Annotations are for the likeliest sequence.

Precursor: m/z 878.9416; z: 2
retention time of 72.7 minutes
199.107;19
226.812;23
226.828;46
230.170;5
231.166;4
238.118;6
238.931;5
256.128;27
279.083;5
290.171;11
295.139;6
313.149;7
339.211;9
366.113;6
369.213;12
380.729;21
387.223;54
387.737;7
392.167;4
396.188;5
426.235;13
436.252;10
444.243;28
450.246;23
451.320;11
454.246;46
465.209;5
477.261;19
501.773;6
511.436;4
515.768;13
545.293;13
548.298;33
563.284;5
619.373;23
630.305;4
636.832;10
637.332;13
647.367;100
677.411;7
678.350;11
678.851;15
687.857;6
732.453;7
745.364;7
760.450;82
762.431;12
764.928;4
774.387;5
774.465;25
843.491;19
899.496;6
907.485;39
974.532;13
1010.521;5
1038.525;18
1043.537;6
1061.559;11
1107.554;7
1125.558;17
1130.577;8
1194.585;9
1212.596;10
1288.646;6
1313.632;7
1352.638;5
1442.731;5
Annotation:
290.171: y3 +TGI
387.223: y4 +P
444.243: y5 +G
545.293: y6 +T
477.261: b2 +[TMTpro]-GD
548.298: b3 +A
647.367: b4 +V
760.450: b5 +I
907.485: b6 +M[Oxidation]
1038.525: b7 +M
1125.558: b8 +S
1212.596: b9 +S
1313.632: b10 +T
369.213: y4-H2O
426.235: y5-H2O
843.491: b6-CH4SO
974.532: b7-CH4SO
1061.559: b8-CH4SO
1107.554: b8-H2O
1194.585: b9-H2O
1352.638: b11-H2O
619.373: a4
732.453: a5
199.107: int PT
238.118: int TGP-H2O
256.128: int TGP
279.083: int M[Oxidation]M
313.149: int GPTG
366.113: int M[Oxidation]MS
392.167: int IM[Oxidation]M
Top candidate: [TMTpro]-GDAVIM[Oxidation]MSSTGPTGI
Match confidence: 99%
Other candidates: none
Modifications: a TMTpro tag on the N-terminus and oxidation on M6
Calculated monoisotopic mass: 1755.8708 Da
Precursor error: -1.2 ppm
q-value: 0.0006
Organism: Bdellovibrio bacteriovorus
Precursor neutral mass: 1755.869 Da
Order not fixed by the main ion series: G1-D2, T13-I15

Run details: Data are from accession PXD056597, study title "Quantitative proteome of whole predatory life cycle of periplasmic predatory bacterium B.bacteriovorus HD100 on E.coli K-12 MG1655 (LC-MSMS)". Organism of origin: Bdellovibrio bacteriovorus HD100. Recorded for this sample: strain: HD100 and K-12 MG1655; material: cell pellet; genotype: wild type; medium: Ca/HEPES buffer. The peptides come from proteins digested with trypsin. Analysis was carried out on Orbitrap Fusion Lumos.